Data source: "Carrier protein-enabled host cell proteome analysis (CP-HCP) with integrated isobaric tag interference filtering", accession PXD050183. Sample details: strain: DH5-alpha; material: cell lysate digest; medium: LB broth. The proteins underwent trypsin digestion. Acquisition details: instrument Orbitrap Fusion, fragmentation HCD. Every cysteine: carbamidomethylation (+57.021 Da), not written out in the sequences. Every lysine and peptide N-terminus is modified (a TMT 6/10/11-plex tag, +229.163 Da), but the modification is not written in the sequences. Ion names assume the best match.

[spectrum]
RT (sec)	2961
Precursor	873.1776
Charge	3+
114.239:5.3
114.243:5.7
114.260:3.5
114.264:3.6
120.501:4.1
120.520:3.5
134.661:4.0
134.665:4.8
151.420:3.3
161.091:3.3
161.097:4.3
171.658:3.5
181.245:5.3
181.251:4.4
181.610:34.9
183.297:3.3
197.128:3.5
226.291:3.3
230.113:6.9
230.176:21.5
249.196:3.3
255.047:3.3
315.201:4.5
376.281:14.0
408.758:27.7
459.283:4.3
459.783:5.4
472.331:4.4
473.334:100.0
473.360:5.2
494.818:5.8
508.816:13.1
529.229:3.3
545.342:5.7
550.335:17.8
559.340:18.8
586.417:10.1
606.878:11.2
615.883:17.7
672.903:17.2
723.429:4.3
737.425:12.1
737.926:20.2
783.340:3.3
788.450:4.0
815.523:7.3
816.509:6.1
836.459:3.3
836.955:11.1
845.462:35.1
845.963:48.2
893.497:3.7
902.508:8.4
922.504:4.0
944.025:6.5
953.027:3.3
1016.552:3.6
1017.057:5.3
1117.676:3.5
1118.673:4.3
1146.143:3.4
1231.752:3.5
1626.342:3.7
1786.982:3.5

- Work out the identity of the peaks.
  376.281 = y1; 473.334 = y2; 586.417 = y3; 815.523 = y5; 816.509 = b4; 408.758 = b4^2+; 459.283 = b5^2+; 508.816 = b6^2+; 1117.676 = b7; 559.340 = b7^2+; 615.883 = b8^2+; 672.903 = b9^2+; 737.425 = b10^2+; 845.462 = b12^2+; 1016.552 = b15^2+; 550.335 = b7-H2O^2+; 606.878 = b8-H2O^2+; 836.459 = b12-H2O^2+; 836.955 = b12-NH3^2+; 893.497 = b13-NH3^2+; 944.025 = b14-NH3^2+; 737.926 = b10^2+ isotope; 845.963 = b12^2+ isotope; 1017.057 = b15^2+ isotope; 1118.673 = b7 isotope

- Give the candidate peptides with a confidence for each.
  KGGDTVTLNETDLTQIPK (99%)

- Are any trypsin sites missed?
  The missed-cleavage count is 1, with no cut after K1.

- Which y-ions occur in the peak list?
  y1, y2, y3 and y5.

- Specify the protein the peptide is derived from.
  Acid stress chaperone HdeB (hdeB, P0AET2), residues 65 to 82.

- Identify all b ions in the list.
  b4, b5, b6, b7, b8, b9, b10, b12 and b15.